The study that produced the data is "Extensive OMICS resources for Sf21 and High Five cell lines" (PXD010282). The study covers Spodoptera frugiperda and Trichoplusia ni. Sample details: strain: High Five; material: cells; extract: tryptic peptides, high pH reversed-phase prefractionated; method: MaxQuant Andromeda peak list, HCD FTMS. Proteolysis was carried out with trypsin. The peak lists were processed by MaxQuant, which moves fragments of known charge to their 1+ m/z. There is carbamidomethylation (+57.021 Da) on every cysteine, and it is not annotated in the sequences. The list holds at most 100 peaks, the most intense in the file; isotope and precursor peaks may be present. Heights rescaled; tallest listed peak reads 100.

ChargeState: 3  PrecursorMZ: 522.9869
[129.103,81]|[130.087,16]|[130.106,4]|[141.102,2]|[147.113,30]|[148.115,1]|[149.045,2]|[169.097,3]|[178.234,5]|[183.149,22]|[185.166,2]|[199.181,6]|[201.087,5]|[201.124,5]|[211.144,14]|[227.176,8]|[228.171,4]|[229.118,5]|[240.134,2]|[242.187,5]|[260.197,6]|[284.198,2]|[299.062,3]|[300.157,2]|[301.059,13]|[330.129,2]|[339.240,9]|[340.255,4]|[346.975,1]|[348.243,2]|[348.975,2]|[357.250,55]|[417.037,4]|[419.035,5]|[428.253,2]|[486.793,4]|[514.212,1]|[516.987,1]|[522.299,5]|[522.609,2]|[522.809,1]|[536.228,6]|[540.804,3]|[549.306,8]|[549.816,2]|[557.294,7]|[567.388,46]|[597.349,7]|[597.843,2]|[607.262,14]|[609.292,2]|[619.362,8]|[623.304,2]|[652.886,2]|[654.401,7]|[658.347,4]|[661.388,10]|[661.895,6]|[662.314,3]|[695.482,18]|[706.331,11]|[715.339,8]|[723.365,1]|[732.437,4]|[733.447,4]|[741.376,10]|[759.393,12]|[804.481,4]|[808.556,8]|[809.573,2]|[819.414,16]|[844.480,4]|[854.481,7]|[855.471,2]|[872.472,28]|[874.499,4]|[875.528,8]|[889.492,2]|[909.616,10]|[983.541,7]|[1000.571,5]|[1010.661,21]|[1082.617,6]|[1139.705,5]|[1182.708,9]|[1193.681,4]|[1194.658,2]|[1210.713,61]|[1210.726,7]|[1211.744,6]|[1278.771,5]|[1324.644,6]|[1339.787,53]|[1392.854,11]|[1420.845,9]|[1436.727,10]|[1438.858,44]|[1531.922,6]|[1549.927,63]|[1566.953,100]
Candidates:
1. KVEAETTLKPIPIK: 99%
Formula: C72H127N17O21 | Calculated mass: 1565.9392 Da | Explained intensity: 69% | Backbone bonds with an ion: 11 of 13 | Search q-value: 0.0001 | Protein's organism: Trichoplusia ni | Observed mass: 1565.939 Da
Annotated peaks:
  129.103 y1-H2O
  130.087 y1-NH3
  130.106 y1-H2O iso1
  147.113 y1
  148.115 y1 iso1
  201.087 internal EA
  201.124 internal VE-CO
  211.144 b2-NH3
  228.171 b2
  229.118 internal VE
  242.187 y2-H2O
  260.197 y2
  284.198 y5^2+
  300.157 internal VEA
  330.129 internal EAE
  339.240 y3-H2O
  348.243 y6^2+
  357.250 y3
  428.253 b4
  516.987 parent-H2O^3+
  540.804 b10-NH3^2+
  557.294 b5
  567.388 y5
  597.349 b11-NH3^2+
  658.347 b6
  661.388 y12-H2O^2+
  661.895 y12-H2O^2+ iso1
  695.482 y6
  741.376 b7-H2O
  759.393 b7
  844.480 a8
  872.472 b8
  909.616 y8
  983.541 b9-NH3
  1000.571 b9
  1010.661 y9
  1139.705 y10
  1182.708 a11
  1193.681 b11-NH3
  1210.713 b11
  1339.787 y12
  1392.854 a13
  1420.845 b13
  1438.858 y13
  1566.953 parent